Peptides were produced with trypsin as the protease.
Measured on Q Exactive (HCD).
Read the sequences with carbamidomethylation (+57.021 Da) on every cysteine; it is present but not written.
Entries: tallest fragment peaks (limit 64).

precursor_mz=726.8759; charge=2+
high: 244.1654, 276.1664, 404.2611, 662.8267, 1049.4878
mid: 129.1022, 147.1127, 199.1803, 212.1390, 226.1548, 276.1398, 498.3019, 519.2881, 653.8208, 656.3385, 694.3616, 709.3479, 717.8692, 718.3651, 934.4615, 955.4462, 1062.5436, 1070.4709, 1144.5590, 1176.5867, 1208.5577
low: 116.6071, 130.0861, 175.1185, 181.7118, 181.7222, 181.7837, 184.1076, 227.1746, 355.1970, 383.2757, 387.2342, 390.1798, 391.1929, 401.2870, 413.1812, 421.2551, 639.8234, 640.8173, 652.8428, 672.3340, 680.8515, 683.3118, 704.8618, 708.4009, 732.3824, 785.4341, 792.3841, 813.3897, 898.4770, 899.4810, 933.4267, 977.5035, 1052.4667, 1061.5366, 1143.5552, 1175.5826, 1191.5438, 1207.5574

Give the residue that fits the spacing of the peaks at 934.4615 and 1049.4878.
It works out to 115.0263, which fits aspartate (D) (residue mass 115.0269).

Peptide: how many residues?
Length: 12 residues.

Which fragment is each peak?
y1 +K	147.11
y3 +TR	404.26
y4 +D	519.29
y7 +SAD	792.38
y8 +Y	955.45
y9 +D	1070.47
b2 +LL	227.17
b3 +R	383.28
b4 +D	498.30
b8	934.46
b9 +D	1049.49
b11^2+ +TR	653.82
y1-18	129.10
y1-17	130.09
y3-17	387.23
y9-18	1052.47
y10-18	1208.56
a2	199.18
prec-18^2+	717.87
prec-17^2+	718.37

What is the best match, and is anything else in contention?
LLRDYSADDTRK [very high]

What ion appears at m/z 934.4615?
m/z 934.4615: b8, the first 8 residues (LLRDYSAD), charge 1+.

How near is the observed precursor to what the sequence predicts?
The m/z should be 726.8757 in theory, so the error is +0.3 ppm.

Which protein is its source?
Dystrophin (DMD, P11532), residues 2647 to 2658.